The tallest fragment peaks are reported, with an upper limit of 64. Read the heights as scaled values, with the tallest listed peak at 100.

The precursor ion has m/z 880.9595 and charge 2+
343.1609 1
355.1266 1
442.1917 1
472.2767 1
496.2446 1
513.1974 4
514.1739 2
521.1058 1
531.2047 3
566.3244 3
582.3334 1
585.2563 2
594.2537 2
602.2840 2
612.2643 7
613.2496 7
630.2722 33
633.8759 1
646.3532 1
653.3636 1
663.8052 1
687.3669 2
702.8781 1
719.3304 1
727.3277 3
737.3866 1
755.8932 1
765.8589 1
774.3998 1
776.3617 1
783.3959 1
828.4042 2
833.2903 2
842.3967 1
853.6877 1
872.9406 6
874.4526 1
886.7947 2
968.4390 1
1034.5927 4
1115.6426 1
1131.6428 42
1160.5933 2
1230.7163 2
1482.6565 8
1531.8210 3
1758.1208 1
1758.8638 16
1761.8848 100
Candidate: ETEGNVPPAKTFVSAK(hib), outside chance; else ETEGNVPPAK(hib)TFVSAK, outside chance
The peaks do not settle the modification site.
Precursor neutral mass: 1759.904 Da
Peaks accounted for, assuming the first: 472.2767 is y4-H2O, 513.1974 is b5-H2O, 514.1739 is b5-NH3, 531.2047 is b5, 566.3244 is y10^2, 612.2643 is b6-H2O, 613.2496 is b6-NH3, 630.2722 is b6, 727.3277 is b7, 1034.5927 is y9, 1131.6428 is y10, 1230.7163 is y11

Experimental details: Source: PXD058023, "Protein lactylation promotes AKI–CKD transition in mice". organism=Mus musculus. Recorded for this sample: material: kidney. Protease used: trypsin. Instrument: timsTOF Pro. Multiply charged fragments may be listed at their singly charged m/z, since the data were charge-deconvoluted.